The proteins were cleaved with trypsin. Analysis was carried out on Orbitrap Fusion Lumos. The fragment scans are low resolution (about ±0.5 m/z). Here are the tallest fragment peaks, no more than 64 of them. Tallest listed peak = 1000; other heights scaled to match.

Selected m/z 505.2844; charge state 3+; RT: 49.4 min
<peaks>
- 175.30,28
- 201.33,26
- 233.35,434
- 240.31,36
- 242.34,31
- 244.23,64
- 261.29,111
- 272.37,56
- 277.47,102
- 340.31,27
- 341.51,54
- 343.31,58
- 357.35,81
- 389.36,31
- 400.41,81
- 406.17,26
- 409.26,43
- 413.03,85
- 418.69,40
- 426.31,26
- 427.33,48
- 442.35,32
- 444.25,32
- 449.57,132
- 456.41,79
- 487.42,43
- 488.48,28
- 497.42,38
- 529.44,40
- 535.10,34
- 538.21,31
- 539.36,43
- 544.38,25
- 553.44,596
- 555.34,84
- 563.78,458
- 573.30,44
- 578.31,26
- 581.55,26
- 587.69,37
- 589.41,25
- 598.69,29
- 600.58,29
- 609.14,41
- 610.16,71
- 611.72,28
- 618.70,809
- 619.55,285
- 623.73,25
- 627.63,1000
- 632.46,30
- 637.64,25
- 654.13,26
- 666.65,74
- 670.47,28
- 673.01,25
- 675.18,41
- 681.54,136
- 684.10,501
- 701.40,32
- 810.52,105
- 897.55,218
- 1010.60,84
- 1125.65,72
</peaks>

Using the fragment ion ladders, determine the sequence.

At charge 3+, a precursor m/z of 505.2844 gives a neutral mass of 1512.831 Da.

Beginning at water plus a proton (19.018), read the y ions from the C-terminus:
y1 175.30: +156.28 = R
y2 272.37: +97.07 = P
y3 343.31: +70.94 = A
y4 456.41: +113.10 = L/I
y5 553.44: +97.03 = P
y6 681.54: +128.10 = K/Q
y7 810.52: +128.98 = E
y8 897.55: +87.03 = S
y9 1010.60: +113.05 = L/I
y10 1125.65: +115.05 = D
How far from the last y ion to MH+? 388.19 = a gap, not read here

b ladder from the N-terminus, baseline proton = 1.007:
b2 261.29: +260.28 = a gap that may be E + M, or F + L/I, or L/I + M(+15.99), or P + Y (this step gives no order)
b3 389.36: +128.07 = K/Q

So far the sequence reads {260.28}(K/Q)DLSE(K/Q)PLAPR, with masses in place of the unread parts. Read L as L or I.

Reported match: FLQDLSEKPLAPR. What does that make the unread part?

- FL: calculated 260.152, observed 260.28
Peptide mass: 1512.830 Da (calculated).

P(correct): 99%
Fragment assignments:
175.30: y1
272.37: y2
343.31: y3
456.41: y4
553.44: y5
277.47: y5^2
681.54: y6
341.51: y6^2
810.52: y7
897.55: y8
449.57: y8^2
1010.60: y9
1125.65: y10
563.78: y10^2
627.63: y11^2
684.10: y12^2
261.29: b2
389.36: b3
670.47: b12^2
233.35: a2
589.41: a5
413.03: y11-18^3 or y11-17^3